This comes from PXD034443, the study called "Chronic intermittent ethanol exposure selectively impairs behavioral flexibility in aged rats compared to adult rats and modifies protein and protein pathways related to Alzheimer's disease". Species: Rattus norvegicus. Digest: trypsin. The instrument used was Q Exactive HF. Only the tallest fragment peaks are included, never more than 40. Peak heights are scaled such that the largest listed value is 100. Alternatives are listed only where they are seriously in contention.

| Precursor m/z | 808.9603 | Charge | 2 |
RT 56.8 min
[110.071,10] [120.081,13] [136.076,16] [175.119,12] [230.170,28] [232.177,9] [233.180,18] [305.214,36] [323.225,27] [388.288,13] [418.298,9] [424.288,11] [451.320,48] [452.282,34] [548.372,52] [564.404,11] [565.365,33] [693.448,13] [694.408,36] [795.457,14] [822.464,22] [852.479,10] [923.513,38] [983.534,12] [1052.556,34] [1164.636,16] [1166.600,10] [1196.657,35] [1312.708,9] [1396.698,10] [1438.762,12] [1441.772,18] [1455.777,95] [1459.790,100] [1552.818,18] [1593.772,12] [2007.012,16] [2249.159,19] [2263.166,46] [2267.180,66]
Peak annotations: imm(F) = 120.081, cleaved tag = 305.214, a1 = 424.288, y1 = 451.320, b1 = 452.282, b2 = 565.365, b3 = 694.408, b4 = 795.457, y5 = 822.464, b5 = 852.479, b6 = 923.513, b7 = 1052.556, b8 = 1166.600
Plausible peptides:
  [TMTpro]-FLETGAENK[TMTpro] (99%)
Molecular formula: C60[13C]14H119N13[15N]4O22
Calculated mass: 1615.9067 Da
Mass error: -0.4 ppm
Matched intensity: 32%
Backbone bonds with an ion: 8 of 8
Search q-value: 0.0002
Protein match: Guanine nucleotide exchange factor DBS (Mcf2l, Q63406)
Species: Rattus norvegicus
Residues whose order the peaks leave open: none